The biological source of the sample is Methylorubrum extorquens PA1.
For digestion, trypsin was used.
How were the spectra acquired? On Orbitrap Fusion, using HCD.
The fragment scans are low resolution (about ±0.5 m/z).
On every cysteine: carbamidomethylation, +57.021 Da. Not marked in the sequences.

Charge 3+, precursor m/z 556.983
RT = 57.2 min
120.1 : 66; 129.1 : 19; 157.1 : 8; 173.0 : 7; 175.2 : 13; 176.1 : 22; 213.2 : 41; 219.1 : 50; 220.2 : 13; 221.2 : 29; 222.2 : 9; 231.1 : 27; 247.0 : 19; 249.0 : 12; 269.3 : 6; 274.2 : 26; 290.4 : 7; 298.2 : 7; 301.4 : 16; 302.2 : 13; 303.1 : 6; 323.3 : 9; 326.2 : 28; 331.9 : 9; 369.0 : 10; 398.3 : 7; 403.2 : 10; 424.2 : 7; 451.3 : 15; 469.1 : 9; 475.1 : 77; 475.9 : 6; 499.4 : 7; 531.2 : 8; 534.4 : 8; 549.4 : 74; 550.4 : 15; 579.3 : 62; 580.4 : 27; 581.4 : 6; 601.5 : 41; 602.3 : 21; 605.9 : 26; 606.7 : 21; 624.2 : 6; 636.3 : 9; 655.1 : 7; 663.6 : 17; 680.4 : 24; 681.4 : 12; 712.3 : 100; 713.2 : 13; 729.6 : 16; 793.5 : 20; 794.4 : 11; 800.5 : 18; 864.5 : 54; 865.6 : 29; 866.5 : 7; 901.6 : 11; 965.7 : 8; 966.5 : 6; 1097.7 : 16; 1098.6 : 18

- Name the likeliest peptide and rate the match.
  VFPDLPVTAKPTEVR
Confidence in the match: 0.99

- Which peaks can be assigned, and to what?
  712.3 -> y13(2+), 475.1 -> y13(3+), 549.4 -> y10(2+), 120.1 -> imm F, 219.1 -> a2, 601.5 -> y5, 326.2 -> b3-H2O, 274.2 -> y2, 605.9 -> y11(2+), 602.3 -> y5 M+1, 247.0 -> b2, 800.5 -> y7, 663.6 -> y12(2+), 301.4 -> y5(2+) or y8(3+), 1097.7 -> y10, 729.6 -> y6, 451.3 -> y8(2+), 175.2 -> y1, 901.6 -> y8, 403.2 -> y3, 157.1 -> y1-H2O